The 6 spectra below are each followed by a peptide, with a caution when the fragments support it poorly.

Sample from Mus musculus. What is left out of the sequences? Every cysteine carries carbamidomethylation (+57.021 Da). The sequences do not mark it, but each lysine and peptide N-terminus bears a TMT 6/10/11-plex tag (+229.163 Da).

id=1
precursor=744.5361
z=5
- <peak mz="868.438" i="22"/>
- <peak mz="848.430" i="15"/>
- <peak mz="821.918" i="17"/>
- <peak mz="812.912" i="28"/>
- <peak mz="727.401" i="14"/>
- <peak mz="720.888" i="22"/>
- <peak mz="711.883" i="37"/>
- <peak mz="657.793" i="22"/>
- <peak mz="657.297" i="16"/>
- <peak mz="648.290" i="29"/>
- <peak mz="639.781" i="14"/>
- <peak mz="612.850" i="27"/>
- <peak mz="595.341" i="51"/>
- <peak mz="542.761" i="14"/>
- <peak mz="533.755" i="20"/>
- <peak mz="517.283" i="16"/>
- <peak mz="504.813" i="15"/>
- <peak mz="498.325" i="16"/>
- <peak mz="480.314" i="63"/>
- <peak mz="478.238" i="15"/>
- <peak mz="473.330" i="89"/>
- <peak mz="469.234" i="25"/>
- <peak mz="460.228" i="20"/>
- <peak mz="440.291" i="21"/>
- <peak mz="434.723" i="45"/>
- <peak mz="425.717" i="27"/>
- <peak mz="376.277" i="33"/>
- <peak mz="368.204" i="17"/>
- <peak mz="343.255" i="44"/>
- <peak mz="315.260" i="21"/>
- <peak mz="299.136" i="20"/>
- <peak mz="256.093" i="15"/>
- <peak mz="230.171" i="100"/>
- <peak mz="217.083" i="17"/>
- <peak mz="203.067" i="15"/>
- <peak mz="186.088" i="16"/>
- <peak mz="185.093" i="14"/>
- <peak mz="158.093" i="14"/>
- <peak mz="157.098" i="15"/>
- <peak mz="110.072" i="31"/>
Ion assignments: -
Proposed peptide: none found

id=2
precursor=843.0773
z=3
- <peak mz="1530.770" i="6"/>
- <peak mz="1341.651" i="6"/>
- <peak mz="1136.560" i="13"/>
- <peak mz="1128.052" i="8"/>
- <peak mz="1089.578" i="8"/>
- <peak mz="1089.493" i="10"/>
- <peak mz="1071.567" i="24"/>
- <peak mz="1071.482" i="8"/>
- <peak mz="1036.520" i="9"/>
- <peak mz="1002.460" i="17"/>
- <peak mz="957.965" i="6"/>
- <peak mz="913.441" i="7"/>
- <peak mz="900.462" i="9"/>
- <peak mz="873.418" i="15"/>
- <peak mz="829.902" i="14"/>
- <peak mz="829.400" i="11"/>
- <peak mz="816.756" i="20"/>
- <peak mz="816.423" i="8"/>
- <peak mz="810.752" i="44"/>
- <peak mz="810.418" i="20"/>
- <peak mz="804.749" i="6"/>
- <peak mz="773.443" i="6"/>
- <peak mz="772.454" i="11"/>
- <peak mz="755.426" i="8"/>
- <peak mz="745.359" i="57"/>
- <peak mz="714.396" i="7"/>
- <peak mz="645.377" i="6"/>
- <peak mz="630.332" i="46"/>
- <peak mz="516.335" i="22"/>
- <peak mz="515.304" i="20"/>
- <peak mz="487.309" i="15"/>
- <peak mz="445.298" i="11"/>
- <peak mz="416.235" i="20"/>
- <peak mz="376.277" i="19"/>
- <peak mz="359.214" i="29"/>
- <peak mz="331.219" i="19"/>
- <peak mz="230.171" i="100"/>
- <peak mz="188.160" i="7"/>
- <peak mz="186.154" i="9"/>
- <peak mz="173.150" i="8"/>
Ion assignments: -
Proposed peptide: none found

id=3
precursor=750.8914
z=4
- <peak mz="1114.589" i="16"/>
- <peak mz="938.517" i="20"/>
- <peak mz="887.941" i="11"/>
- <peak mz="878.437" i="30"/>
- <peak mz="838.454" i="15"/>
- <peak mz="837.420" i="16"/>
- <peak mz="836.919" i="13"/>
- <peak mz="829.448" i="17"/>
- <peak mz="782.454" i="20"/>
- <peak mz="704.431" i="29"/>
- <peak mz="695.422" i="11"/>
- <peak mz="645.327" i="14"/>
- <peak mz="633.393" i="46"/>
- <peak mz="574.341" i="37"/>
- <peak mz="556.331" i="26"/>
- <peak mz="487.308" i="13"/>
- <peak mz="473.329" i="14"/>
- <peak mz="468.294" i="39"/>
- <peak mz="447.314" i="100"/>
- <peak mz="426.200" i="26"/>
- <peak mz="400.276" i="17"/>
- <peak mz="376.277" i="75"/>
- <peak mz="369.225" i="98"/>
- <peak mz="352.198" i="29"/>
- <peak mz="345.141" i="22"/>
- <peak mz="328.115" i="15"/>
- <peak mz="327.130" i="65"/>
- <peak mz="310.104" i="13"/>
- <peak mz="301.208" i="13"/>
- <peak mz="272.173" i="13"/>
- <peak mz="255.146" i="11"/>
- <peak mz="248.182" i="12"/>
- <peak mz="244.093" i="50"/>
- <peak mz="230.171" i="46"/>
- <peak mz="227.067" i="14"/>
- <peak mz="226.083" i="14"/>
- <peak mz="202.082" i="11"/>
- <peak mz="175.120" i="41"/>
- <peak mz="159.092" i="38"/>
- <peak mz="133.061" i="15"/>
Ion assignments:
mz,ion
175.120,y1 +R
272.173,y2 +P
369.225,y3 +P
468.294,y4 +V
695.422,y6 +NI
782.454,y7 +S
1114.589,y11
301.208,b1 +A
400.276,b2 +V
487.308,b3 +S
574.341,b4 +S
645.327,b10 2+
836.919,b15 2+
255.146,y2-NH3
352.198,y3-NH3
556.331,b4-H2O
938.517,b8-H3PO4
838.454,b16-H3PO4 2+
878.437,b16-H2O 2+
202.082,int. SN
230.171,intact tag
837.420,b15 2+ isotope
Proposed peptide: AVSSPPTS[Phospho]PRPGSAATISSSASNIVPPR
Confidence in the match: 0.75
Other contenders: AVSSPPT[Phospho]SPRPGSAATISSSASNIVPPR 0.15; AVSS[Phospho]PPTSPRPGSAATISSSASNIVPPR 0.05
The doubt is over which residue is modified.

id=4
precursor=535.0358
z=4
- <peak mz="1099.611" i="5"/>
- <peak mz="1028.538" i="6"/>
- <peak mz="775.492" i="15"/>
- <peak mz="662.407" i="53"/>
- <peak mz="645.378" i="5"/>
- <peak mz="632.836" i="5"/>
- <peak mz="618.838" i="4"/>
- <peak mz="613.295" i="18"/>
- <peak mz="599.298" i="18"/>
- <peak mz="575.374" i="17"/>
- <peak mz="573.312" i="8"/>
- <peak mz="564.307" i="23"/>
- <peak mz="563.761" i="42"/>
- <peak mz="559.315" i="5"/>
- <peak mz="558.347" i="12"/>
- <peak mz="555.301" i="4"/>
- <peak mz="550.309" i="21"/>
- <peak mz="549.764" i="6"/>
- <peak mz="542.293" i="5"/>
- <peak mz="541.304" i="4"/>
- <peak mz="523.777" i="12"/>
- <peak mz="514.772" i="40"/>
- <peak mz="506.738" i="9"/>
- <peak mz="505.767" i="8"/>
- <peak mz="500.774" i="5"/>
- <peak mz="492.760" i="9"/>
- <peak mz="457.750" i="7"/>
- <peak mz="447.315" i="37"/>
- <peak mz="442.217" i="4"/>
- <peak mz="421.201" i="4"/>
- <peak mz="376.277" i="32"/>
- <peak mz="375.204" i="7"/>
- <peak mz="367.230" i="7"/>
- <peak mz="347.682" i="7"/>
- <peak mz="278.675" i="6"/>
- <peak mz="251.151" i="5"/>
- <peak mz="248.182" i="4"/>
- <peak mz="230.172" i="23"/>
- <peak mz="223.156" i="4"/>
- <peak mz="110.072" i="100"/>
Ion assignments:
mz,ion
376.277,y1 +K
447.315,y2 +A
575.374,y3 +Q
662.407,y4 +S
775.492,y5 +L
442.217,b5 2+
506.738,b6 2+ +E
563.761,b7 2+ +N
613.295,b8 2+ +V
558.347,y3-NH3
645.378,y4-NH3
278.675,b3-H3PO4 2+
457.750,b6-H3PO4 2+
1028.538,b7-H3PO4
514.772,b7-H3PO4 2+
564.307,b8-H3PO4 2+
632.836,b9-H3PO4 2+
223.156,int. HL-CO
251.151,int. HL
110.072,immonium H
230.172,intact tag
Proposed peptide: RTS[Phospho]TQENVHLSQAK
Confidence in the match: 0.70
Other contenders: RT[Phospho]STQENVHLSQAK 0.25; RTST[Phospho]QENVHLSQAK 0.05
The doubt is over which residue is modified.

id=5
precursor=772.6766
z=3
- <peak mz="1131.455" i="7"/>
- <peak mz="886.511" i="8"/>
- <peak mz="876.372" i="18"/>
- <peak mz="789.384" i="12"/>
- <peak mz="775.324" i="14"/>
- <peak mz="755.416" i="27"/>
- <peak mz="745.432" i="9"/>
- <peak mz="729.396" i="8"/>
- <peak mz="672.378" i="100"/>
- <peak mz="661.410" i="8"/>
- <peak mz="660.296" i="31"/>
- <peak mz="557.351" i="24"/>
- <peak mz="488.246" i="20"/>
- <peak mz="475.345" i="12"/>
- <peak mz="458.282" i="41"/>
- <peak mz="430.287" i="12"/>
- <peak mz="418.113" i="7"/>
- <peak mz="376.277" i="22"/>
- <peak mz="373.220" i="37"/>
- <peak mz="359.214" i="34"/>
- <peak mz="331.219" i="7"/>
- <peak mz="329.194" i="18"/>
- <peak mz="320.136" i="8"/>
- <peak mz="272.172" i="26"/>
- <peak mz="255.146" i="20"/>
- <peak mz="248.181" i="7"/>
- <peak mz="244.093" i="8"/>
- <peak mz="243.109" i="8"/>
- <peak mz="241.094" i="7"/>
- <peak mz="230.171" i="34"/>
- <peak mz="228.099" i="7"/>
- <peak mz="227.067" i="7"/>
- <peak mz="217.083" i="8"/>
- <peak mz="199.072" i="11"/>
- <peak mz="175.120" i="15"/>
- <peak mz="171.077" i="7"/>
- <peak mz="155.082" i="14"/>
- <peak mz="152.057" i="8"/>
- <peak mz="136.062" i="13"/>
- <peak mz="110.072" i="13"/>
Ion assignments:
mz,ion
175.120,y1 +R
272.172,y2 +P
373.220,y3 +T
488.246,y4 +D
660.296,y6 +GD
775.324,y7 +D
876.372,y8 +T
359.214,b1 +E
458.282,b2 +V
557.351,b3 +V
672.378,b4 +D
886.511,b6 +TL
255.146,y2-NH3
1131.455,y11-H3PO4
755.416,b5-H2O
331.219,a1
430.287,a2
199.072,int. DT-H2O
217.083,int. DT
230.171,intact tag
Proposed peptide: EVVDTLSNGS[Phospho]ETDGDDTPR
Confidence in the match: 0.65
Other contenders: EVVDTLS[Phospho]NGSETDGDDTPR 0.30
The doubt is over which residue is modified.

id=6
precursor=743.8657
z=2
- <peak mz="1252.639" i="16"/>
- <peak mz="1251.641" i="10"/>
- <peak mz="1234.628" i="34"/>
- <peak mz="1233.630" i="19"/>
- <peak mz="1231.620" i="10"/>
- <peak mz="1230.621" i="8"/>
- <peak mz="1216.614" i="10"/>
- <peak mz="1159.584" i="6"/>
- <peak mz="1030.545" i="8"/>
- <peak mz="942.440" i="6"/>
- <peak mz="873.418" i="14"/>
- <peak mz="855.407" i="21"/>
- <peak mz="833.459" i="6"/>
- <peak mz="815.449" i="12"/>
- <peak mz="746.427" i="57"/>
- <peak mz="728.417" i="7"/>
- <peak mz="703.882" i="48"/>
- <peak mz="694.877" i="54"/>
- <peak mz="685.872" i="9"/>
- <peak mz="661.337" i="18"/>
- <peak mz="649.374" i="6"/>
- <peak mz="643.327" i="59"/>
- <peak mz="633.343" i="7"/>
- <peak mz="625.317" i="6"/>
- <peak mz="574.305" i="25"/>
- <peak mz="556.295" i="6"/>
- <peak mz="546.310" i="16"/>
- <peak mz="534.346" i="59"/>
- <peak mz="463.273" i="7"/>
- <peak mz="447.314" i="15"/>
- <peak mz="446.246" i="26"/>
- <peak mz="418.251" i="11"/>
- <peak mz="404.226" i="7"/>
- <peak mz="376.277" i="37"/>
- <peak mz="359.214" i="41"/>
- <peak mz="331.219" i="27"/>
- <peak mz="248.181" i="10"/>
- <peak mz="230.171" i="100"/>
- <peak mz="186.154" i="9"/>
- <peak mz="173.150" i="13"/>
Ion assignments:
mz,ion
376.277,y1 +K
447.314,y2 +A
534.346,y3 +S
649.374,y4 +D
746.427,y5 +P
359.214,b1 +E
446.246,b2 +S
574.305,b3 +Q
728.417,y5-H2O
815.449,y6-H3PO4
1030.545,y8-H3PO4
556.295,b3-H2O
643.327,b4-H3PO4
855.407,b6-H3PO4
942.440,b7-H3PO4
331.219,a1
418.251,a2
546.310,a3
694.877,parent-H3PO4 2+
230.171,intact tag
Proposed peptide: ESQS[Phospho]PDSAK
Confidence in the match: 0.99
Explained intensity: 69%
Residues whose order the peaks leave open: none